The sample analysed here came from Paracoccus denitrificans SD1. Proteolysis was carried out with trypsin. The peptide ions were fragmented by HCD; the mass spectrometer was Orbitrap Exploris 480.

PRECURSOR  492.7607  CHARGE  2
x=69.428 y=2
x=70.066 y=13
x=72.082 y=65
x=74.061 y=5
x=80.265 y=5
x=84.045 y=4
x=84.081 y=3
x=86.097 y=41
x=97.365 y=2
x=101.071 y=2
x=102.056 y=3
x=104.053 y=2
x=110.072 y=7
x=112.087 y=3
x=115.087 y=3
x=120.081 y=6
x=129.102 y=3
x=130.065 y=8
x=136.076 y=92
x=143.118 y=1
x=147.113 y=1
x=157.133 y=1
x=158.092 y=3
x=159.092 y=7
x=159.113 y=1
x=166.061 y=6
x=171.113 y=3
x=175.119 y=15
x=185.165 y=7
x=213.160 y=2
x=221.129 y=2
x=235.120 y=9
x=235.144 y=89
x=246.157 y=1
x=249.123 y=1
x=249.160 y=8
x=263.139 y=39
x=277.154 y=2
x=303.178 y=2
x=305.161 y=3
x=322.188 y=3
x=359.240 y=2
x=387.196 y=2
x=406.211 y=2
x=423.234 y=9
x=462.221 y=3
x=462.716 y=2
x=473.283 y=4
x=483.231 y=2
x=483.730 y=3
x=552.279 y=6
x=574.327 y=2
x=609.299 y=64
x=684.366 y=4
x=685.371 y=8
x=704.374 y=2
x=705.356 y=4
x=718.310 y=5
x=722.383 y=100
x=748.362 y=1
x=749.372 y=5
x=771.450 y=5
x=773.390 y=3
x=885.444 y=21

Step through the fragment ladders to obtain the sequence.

At charge 2+, a precursor m/z of 492.7607 gives a neutral mass of 983.507 Da.

The y-ion series, read from the C-terminus, with a start of 19.018 (water plus a proton):
y1 175.119: +156.101 = R
y2 322.188: +147.069 = F
y3 423.234: +101.046 = T
y4 552.279: +129.045 = E
y5 609.299: +57.020 = G
y6 722.383: +113.084 = L/I
y7 885.444: +163.061 = Y
Subtracting the last y ion from MH+: 99.07 = V

Matched to VYLGETFR, 983.508 Da calc. The ladders do not distinguish L from I.

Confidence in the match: 0.99
Annotation:
imm. V: 72.082
imm. T: 74.061
imm. E-H2O: 84.045
imm. L/I: 86.097
imm. E: 102.056
imm. R-NH3: 112.087
imm. F: 120.081
imm. Y: 136.076
int(LG-CO): 143.118
y1-NH3: 158.092
int(LG): 171.113
y1: 175.119
int(TF-CO): 221.129
a2: 235.144
int(TF): 249.123
int(YL-CO): 249.160
b2: 263.139
int(YL): 277.154
y2-NH3: 305.161
y2: 322.188
y3-NH3: 406.211
y3: 423.234
y4: 552.279
y5: 609.299
y6-H2O: 704.374
y6-NH3: 705.356
y6: 722.383
y7: 885.444